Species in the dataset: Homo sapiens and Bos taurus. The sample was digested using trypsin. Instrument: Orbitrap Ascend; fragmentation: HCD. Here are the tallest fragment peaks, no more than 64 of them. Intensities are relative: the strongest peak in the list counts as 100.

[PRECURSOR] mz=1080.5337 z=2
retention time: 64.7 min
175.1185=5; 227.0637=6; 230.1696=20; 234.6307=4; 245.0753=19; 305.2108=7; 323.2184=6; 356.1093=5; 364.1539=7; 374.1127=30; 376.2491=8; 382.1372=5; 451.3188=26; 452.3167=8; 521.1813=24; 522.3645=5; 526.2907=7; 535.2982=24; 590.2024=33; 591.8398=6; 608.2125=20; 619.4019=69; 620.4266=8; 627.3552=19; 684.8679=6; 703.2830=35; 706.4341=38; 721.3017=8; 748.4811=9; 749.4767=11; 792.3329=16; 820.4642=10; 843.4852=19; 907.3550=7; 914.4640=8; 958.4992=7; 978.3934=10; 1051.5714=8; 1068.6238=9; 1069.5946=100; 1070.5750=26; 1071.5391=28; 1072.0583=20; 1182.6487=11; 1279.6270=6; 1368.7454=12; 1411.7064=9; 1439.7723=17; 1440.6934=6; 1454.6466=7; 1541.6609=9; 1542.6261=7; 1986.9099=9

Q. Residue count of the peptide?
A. 17 residues long.

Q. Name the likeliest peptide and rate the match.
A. (+42.01)-SDEFSLADALPEHSPAK(+304.21)
Chance of being right: 0.99

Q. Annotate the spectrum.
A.
1069.5946	y7+
619.4019	y3+
706.4341	y4+
703.2830	b6-H2O+
590.2024	b5-H2O+
374.1127	b3+
1071.5391	p-H2O++
451.3188	y1+
521.1813	b4+
608.2125	b5+
627.3552	y9++
843.4852	y5+
245.0753	b2+
1439.7723	y11+
792.3329	b7+
1368.7454	y10+
1182.6487	y8+
978.3934	b9+
1541.6609	b14+
721.3017	b6+
1051.5714	y7-H2O+
907.3550	b8+
1454.6466	b13+
305.2108	whole tag
958.4992	y15++
684.8679	y10++
227.0637	b2-H2O+
591.8398	y8++
356.1093	b3-H2O+

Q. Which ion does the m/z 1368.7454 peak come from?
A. The signal at m/z 1368.7454 corresponds to y10+, namely the last 10 residues (DALPEHSPAK), charge 1+.

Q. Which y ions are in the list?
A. y1, y3, y4, y5, y7, y8, y9, y10, y11 and y15.